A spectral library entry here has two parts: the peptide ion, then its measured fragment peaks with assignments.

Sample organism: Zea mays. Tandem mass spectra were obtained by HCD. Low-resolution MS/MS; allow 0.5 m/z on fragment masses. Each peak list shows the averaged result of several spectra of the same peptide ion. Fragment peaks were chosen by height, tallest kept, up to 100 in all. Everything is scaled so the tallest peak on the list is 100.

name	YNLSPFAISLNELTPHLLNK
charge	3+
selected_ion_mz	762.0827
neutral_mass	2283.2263
n;Ion m/z;RelativeIntensity;assignment
1;129.6;11.0;
2;136.1;98.3;imm Y
3;137.1;8.1;
4;147.2;13.0;y1
5;157.1;7.9;
6;159.2;19.8;
7;173.2;8.1;
8;183.2;9.5;
9;185.2;7.9;
10;200.2;15.1;
11;201.2;13.6;
12;211.2;8.9;
13;217.2;25.7;
14;227.2;7.9;
15;228.2;14.3;
16;233.2;33.5;
17;235.2;19.5;
18;243.2;7.3;y2-H2O
19;244.2;10.8;y2-NH3 or y4^2
20;245.2;31.6;
21;250.2;11.0;a2
22;251.2;7.3;
23;255.2;21.6;
24;261.2;36.1;y2
25;262.2;7.3;
26;272.2;38.3;
27;273.2;10.4;
28;278.2;100.0;b2
29;279.2;16.4;
30;297.2;7.2;
31;298.2;7.8;
32;300.2;10.7;
33;314.2;7.2;
34;315.3;10.5;
35;316.2;54.2;
36;317.3;11.6;
37;332.2;10.6;
38;346.2;7.8;
39;348.3;7.5;
40;357.3;8.0;y3-NH3
41;374.3;23.9;y3
42;375.3;7.7;y3+i
43;391.2;17.5;b3
44;392.3;8.5;
45;401.3;16.8;
46;403.3;20.6;
47;429.3;18.0;
48;433.3;11.0;
49;443.3;8.5;
50;444.3;7.3;
51;460.4;6.8;
52;461.3;17.9;b4-NH3
53;475.4;11.9;
54;478.3;9.5;b4
55;487.4;14.6;y4
56;488.4;9.8;
57;498.4;14.2;y13^3
58;516.4;17.0;
59;585.4;7.1;
60;603.4;8.2;y16^3
61;624.5;13.1;y5
62;656.6;8.2;
63;689.7;10.5;
64;703.5;7.8;y6-H2O
65;704.5;11.4;y6-NH3 or b6-H2O
66;721.5;75.2;y6
67;722.5;28.0;y6+i
68;758.5;8.2;
69;805.5;8.0;y7-NH3
70;822.6;27.5;y7
71;823.6;11.7;y7+i
72;836.6;11.7;
73;837.6;7.6;
74;872.6;8.0;
75;895.4;6.8;
76;904.3;19.6;y16^2
77;918.6;7.2;y8-NH3
78;935.6;15.7;y8
79;936.6;8.5;y8+i
80;947.8;7.0;
81;965.6;8.4;a9
82;988.6;7.0;
83;1064.7;11.4;y9
84;1065.6;8.1;y9+i
85;1094.7;10.1;
86;1095.7;7.8;
87;1101.7;7.7;
88;1178.7;29.6;y10
89;1179.7;13.8;y10+i
90;1223.7;24.1;
91;1224.7;18.3;
92;1291.8;12.6;y11
93;1292.8;7.9;y11+i
94;1361.8;8.2;y12-NH3
95;1378.9;42.7;y12
96;1379.9;27.0;y12+i
97;1380.9;8.3;
98;1492.0;10.9;y13
99;1493.0;8.4;y13+i
100;1563.0;7.4;y14
Probability correct: 0.99

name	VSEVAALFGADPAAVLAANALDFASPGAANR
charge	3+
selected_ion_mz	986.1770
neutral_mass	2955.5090
n;Ion m/z;RelativeIntensity;assignment
1;169.1;12.6;b2-H2O
2;171.1;4.7;
3;175.2;14.7;y1
4;240.1;10.9;
5;339.2;13.2;
6;391.3;7.5;
7;488.2;8.4;y5
8;553.3;13.9;
9;554.3;8.6;
10;585.3;100.0;y6
11;630.3;10.7;
12;700.5;10.3;
13;743.3;38.8;y8
14;817.5;17.3;b8
15;874.5;9.4;b9
16;890.4;42.7;y9
17;891.4;20.3;y9+i
18;945.4;9.0;b10
19;1005.4;47.5;y10
20;1007.5;12.6;
21;1022.5;9.7;
22;1118.5;40.4;y11
23;1119.6;19.0;y11+i
24;1189.6;16.9;y12
25;1299.7;7.7;b14
26;1303.7;20.3;y13
27;1374.7;18.4;y14
28;1445.8;13.7;y15
29;1446.7;8.9;y15+i
Probability correct: 0.99